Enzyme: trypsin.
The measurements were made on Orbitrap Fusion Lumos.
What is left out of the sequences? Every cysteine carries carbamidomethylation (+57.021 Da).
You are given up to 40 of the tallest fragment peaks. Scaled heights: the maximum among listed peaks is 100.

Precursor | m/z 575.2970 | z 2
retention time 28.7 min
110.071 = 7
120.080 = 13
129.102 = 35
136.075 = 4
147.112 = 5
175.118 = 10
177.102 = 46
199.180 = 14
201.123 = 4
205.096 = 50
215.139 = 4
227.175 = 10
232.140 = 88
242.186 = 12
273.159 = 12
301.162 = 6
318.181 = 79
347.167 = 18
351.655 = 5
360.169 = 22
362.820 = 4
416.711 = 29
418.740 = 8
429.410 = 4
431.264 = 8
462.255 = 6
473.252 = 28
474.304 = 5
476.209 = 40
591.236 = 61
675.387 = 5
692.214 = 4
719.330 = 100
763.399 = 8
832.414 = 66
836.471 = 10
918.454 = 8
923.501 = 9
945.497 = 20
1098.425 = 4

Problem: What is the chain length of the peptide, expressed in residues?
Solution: 10 residues long.

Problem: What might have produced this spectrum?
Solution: GFLLKDEN(deam)GR 99%

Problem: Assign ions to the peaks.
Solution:
y1 175.118
y2 232.140
y3 347.167
y4 476.209
y5 591.236
y6 719.330
y6²⁺ 360.169
y7 832.414
y7²⁺ 416.711
y8 945.497
y8²⁺ 473.252
b2 205.096
b3 318.181
b4 431.264
b8 918.454
y6-NH3²⁺ 351.655
a2 177.102
internal-LL-CO 199.180
internal-LL 227.175
internal-LK 242.186
imm. F 120.080

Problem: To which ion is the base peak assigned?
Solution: The identity of the m/z 719.330 peak is y6: the last 6 residues (KDENGR), charge 1+.

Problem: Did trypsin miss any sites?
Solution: No cut occurred after K5, so the count is 1.

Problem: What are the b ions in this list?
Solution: b2, b3, b4 and b8.

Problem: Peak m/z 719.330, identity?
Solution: m/z 719.330 = y6; the last 6 residues (KDENGR), charge 1+.